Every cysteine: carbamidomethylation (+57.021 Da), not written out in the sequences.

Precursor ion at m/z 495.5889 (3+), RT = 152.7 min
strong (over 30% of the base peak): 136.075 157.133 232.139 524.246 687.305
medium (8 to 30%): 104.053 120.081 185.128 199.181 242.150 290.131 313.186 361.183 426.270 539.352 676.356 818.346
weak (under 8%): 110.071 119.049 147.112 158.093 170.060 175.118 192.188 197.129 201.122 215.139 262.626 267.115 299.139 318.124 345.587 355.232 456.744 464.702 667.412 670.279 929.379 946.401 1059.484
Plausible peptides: {"ALQLLQMYYEGR": 0.99}
Mods: none
Molecular formula: C67H105N17O19S
Precursor error: -3.0 ppm
Matched intensity: 83%
Bonds covered: 10 of 11
Taxon: Homo sapiens
Residues whose order the peaks leave open: A1-L2
Peaks accounted for: 175.118 y1; 232.139 y2; 361.183 y3; 524.246 y4; 262.626 y4^2+; 687.305 y5; 818.346 y6; 946.401 y7; 1059.484 y8; 185.128 b2; 313.186 b3; 426.270 b4; 539.352 b5; 667.412 b6; 158.093 y1-NH3; 670.279 y5-NH3; 929.379 y7-NH3; 464.702 y7-H2O^2+; 157.133 a2; 242.150 int(LQ); 355.232 int(LQL); 104.053 imm. M; 136.075 imm. Y

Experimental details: Material from Homo sapiens was analysed. The sample was digested using trypsin. Fragmentation mode: HCD.